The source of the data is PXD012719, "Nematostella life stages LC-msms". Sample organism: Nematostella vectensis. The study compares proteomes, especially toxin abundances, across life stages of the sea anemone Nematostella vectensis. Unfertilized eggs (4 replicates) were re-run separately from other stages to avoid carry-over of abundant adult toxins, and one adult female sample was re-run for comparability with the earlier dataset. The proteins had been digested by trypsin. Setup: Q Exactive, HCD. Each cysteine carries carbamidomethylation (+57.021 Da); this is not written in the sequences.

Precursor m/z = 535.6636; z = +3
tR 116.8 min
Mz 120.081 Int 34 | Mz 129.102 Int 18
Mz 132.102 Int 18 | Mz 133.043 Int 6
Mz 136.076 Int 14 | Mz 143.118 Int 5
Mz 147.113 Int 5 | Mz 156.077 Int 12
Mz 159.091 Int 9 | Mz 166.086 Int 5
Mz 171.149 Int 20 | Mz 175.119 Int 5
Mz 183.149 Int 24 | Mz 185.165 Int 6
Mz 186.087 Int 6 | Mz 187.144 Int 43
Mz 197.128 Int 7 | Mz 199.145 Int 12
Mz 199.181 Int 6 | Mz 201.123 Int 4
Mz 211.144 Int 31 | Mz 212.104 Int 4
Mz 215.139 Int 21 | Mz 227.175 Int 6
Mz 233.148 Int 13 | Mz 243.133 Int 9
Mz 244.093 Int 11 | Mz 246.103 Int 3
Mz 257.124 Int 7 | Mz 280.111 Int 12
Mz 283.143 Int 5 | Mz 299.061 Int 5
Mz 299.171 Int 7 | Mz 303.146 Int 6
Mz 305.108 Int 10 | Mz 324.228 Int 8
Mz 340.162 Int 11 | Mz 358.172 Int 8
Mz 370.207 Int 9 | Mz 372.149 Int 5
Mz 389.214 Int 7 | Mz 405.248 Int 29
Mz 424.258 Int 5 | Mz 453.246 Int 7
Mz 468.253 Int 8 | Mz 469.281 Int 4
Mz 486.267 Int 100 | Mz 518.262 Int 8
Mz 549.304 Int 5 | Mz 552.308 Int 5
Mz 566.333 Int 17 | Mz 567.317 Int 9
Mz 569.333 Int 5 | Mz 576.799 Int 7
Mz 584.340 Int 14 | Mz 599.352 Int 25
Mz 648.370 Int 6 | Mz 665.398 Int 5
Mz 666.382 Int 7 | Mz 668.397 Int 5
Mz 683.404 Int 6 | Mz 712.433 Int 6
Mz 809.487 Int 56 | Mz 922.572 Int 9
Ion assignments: 147.113: y(1), 389.214: y(4), 486.267: y(5), 599.352: y(6), 712.433: y(7), 809.487: y(8), 405.248: y(8)^2, 922.572: y(9), 215.139: b(2), 584.340: b(6), 683.404: b(7), 129.102: y(1)-H2O, 197.128: b(2)-H2O, 566.333: b(6)-H2O, 567.317: b(6)-NH3, 665.398: b(7)-H2O, 666.382: b(7)-NH3, 187.144: a(2), 183.149: LP-CO internal, 186.087: AN internal, 199.181: IL-CO internal, 211.144: LP internal, 212.104: PGG internal, 227.175: IL internal, 257.124: ANA internal, 299.171: LAN internal, 324.228: LPL internal, 340.162: PGGQ internal, 370.207: LANA internal
Assignment: TILANAVLPLLPGGQK
ID confidence: almost certain
Also possible: n/a
Modifications: none; Theoretical neutral mass: 1603.9661 Da; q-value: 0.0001; Organism: Nematostella vectensis; Measured neutral mass: 1603.969 Da; Residues the ladder does not order: T1-I2, L3-A6, G13-Q15